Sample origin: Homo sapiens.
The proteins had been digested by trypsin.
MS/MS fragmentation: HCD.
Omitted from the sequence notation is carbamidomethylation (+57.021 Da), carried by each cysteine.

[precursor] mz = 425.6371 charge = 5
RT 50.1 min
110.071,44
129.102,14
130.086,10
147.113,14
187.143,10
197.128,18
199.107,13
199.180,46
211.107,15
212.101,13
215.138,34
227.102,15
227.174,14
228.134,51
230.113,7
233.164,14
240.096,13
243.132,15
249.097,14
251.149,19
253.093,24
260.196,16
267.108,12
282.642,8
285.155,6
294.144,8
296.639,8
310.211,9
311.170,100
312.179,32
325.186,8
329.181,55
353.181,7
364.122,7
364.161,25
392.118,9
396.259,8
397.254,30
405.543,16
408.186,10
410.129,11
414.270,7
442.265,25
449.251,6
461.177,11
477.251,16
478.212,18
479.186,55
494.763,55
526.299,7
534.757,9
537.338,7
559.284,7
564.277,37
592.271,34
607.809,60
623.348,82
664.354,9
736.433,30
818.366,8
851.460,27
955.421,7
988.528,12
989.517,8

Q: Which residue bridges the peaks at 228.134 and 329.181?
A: Spacing 101.047 -> threonine (T), residue mass 101.048.

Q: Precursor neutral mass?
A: 2123.149 Da, where the mass equals 5 times (m/z − 1.00728).

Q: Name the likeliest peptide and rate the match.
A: VQTLLELLPEHDLPEHLK (confident)

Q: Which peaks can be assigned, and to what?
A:
y1 147.113
y2 260.196
y3 397.254
y4 526.299
y5 623.348
y5++ 312.179
y6 736.433
y7 851.460
y8++ 494.763
y9++ 559.284
y10++ 607.809
y10+++ 405.543
y11++ 664.354
b2 228.134
b3 329.181
b4 442.265
y1-H2O 129.102
y1-NH3 130.086
b2-NH3 211.107
b3-H2O 311.170
b5-H2O 537.338
a4 414.270
internal TL-CO 187.143
internal TL-H2O 197.128
internal PE-CO 199.107
internal LL-CO 199.180
internal QT-H2O 212.101
internal TL 215.138
internal PE 227.102
internal LL 227.174
internal QT 230.113
internal LE 243.132
internal EH-H2O 249.097
internal HL 251.149
internal HD 253.093
internal EH 267.108
internal PEH 364.161
internal PEHD 479.186
internal PEHDL 592.271
immonium H 110.071

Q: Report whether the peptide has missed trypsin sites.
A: None were missed.

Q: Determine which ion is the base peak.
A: m/z 311.170 = b3-H2O; the first 3 residues (VQT), charge 1+ after loss of water.

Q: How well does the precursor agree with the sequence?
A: The computed m/z is 425.6398; the error is therefore -6.4 ppm.

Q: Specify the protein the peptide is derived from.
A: Lactosylceramide alpha-2,3-sialyltransferase (ST3GAL5, Q9UNP4), residues 171 to 188.